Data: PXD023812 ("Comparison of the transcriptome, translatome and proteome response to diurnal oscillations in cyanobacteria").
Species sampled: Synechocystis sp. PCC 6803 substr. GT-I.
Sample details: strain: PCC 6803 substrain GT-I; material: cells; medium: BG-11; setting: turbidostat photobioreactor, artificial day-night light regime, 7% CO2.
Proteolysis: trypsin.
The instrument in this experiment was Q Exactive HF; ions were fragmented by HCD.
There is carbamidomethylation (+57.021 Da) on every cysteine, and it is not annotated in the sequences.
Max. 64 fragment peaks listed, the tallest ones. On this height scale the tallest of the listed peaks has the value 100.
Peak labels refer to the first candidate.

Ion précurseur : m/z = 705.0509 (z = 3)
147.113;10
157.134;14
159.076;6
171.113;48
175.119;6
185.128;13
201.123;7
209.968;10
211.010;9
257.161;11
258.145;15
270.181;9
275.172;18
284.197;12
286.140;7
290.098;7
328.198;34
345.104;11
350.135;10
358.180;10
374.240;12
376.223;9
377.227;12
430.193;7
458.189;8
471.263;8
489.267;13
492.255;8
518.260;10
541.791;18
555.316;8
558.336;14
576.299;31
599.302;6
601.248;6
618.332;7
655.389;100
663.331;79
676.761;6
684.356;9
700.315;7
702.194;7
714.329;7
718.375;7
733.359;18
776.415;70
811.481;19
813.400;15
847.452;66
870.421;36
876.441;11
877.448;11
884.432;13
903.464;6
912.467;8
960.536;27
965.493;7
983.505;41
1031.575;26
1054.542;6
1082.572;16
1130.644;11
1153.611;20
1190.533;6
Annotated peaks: 147.113 [y1], 275.172 [y2], 374.240 [y3], 489.267 [y4], 576.299 [y5], 663.331 [y6], 776.415 [y7], 847.452 [y8], 960.536 [y9], 1031.575 [y10], 1130.644 [y11], 171.113 [b2], 270.181 [b3], 555.316 [b6], 684.356 [b7], 870.421 [b9], 983.505 [b10], 1082.572 [b11], 1153.611 [b12], 257.161 [y2-18], 258.145 [y2-17], 965.493 [b10-18], 157.134 [internal AL-28], 185.128 [internal AL], 201.123 [internal LS], 284.197 [internal IVA], 286.140 [internal DGL], 290.098 [internal SSD], 430.193 [internal SDVQ]
Leading candidate: AVVDGLEADIVALALSSDVQK, very strong
Monoisotopic mass: 2112.1314 Da
Bond coverage: 16 of 20
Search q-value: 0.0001
Taxon: Synechocystis sp.
Observed mass: 2112.131 Da
Order not fixed by the main ion series: A1-V2, D4-L6, A8-D9